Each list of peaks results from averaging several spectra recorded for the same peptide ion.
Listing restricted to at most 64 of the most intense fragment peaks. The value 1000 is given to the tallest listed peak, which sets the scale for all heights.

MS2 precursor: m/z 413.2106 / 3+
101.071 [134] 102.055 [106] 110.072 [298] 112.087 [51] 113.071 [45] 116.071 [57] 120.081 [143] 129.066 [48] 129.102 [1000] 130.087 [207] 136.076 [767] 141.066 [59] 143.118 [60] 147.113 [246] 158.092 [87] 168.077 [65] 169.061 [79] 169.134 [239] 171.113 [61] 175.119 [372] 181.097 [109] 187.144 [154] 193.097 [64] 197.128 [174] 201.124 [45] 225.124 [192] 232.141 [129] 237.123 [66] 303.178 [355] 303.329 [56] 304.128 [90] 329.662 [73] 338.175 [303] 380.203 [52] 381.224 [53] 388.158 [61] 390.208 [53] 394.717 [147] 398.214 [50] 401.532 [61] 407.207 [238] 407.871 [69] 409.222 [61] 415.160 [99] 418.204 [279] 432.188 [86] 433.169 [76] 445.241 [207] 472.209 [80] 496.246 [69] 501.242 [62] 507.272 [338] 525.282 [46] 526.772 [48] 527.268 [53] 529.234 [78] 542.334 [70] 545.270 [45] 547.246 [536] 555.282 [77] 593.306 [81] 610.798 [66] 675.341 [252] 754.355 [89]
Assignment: QGYTLKEDAGR
Reliability: 0.99
Mods: none | Intensity explained: 49% | Backbone bonds with an ion: 10 of 10 | Protein match: Carbamate kinase-like protein YqeA (yqeA, Q46807) | Residues the ladder does not order: none
Marked peaks: y1 (175.119), y2 (232.141), y3 (303.178), y4 (418.204), y5 (547.246), y6 (675.341), y6++ (338.175), y7++ (394.717), y8++ (445.241), y9++ (526.772), y10++ (555.282), y5-H2O (529.234), y6-NH3++ (329.662), b2-H2O (168.077), b2-NH3 (169.061), b4-H2O (432.188), b4-NH3 (433.169), b5-H2O (545.270), a1 (101.071), a2 (158.092), parent-H2O+++ (407.207), internal AG (129.066), immonium E (102.055), immonium R-NH3 (112.087), immonium Y (136.076), y9++ M+1 (527.268)

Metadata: This sample is of Escherichia coli origin. Fragment ions were generated by HCD.